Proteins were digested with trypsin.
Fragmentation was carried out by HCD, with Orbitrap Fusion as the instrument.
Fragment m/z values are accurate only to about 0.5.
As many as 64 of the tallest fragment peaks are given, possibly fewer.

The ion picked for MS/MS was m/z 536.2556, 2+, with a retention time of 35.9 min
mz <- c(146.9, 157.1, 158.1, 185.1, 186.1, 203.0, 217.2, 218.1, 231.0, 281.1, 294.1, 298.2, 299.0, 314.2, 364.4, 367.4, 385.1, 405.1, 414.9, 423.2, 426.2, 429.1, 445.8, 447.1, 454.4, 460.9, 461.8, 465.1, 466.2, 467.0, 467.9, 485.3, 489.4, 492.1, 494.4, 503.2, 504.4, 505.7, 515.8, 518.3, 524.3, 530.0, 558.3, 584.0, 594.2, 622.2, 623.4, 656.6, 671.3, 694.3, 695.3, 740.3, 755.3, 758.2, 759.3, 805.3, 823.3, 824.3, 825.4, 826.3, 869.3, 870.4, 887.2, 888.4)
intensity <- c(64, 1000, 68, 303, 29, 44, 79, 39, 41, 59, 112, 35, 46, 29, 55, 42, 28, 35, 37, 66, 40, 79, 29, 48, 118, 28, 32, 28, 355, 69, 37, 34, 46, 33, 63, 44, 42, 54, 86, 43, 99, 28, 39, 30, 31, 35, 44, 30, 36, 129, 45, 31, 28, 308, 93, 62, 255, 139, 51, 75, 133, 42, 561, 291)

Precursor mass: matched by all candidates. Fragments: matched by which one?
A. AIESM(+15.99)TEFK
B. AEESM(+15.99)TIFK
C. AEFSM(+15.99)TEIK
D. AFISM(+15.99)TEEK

Answer: A
Matches among the b and y ions: 9 for A, 2 for B, 1 for C and 3 for D.

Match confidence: almost certain, 99%
Fragment assignments: y2+ at 294.1; y3+ at 423.2; y4+ at 524.3; y5+ at 671.3; y6+ at 758.2; y7+ at 887.2; b2+ at 185.1; b3+ at 314.2; y3-H2O+ at 405.1; y6-H2O+ at 740.3; y7-H2O+ at 869.3; a2+ at 157.1; y6+ 13C at 759.3; y7+ 13C at 888.4